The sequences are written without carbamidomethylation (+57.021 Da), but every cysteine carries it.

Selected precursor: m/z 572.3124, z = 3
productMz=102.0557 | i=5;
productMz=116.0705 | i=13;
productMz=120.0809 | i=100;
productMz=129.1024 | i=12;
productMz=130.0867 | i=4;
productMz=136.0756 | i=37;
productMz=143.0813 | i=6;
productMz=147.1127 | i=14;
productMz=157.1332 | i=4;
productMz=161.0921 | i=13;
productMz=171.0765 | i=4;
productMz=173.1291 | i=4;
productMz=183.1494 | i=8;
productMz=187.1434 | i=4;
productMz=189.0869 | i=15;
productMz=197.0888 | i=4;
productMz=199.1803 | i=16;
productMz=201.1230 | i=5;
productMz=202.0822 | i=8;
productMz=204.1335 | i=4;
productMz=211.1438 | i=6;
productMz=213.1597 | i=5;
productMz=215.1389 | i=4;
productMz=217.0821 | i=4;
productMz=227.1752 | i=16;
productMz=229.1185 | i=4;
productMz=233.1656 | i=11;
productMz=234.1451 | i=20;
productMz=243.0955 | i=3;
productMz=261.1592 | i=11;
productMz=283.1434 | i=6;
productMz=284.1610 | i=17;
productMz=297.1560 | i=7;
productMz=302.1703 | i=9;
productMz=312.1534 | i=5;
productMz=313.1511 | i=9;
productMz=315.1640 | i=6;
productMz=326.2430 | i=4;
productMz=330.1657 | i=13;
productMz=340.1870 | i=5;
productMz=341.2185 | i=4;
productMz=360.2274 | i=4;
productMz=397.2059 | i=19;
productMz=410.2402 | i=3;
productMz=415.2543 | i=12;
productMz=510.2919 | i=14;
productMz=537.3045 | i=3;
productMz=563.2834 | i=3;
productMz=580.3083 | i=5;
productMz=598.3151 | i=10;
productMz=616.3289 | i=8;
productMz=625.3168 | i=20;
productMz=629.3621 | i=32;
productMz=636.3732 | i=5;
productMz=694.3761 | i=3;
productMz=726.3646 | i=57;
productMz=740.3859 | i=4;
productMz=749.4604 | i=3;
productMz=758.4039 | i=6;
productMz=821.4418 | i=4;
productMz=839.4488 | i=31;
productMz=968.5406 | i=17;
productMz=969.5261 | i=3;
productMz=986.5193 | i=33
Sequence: STLINSLFLTDLYSK [very high]
Error: -2.1 ppm
Explained intensity: 77%
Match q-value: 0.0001
Taxon: Danio rerio
Measured neutral mass: 1713.915 Da
Residues the ladder does not order: S1-T2, N5-S6
Fragment matches: 120.0809: Imm-F; 129.1024: y1-H2O; 130.0867: y1-NH3; 136.0756: Imm-Y; 147.1127: y1; 161.0921: a2; 171.0765: b2-H2O; 173.1291: SL-CO internal; 187.1434: TL-CO internal; 189.0869: b2; 199.1803: LI-CO internal; 201.1230: SL internal; 202.0822: NS internal; 215.1389: TL internal; 217.0821: TD internal; 227.1752: LI internal; 229.1185: DL internal; 233.1656: LF-CO internal; 234.1451: y2; 261.1592: LF internal; 284.1610: b3-H2O; 297.1560: INS-H2O internal; 302.1703: b3; 312.1534: LTD-H2O internal; 315.1640: INS internal; 330.1657: LTD internal; 341.2185: LIN internal; 397.2059: y3; 415.2543: b4; 510.2919: y4; 598.3151: b6-H2O; 616.3289: b6; 625.3168: y5; 726.3646: y6; 821.4418: y7-H2O; 839.4488: y7; 986.5193: y8

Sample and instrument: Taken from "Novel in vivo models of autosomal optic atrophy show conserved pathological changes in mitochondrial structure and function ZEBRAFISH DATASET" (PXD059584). Source species: Danio rerio. Experimental condition: material: larval heads. The proteins were cleaved with trypsin. Mass spectrometer: Q Exactive. Note that fragments of known charge are reported as if singly charged.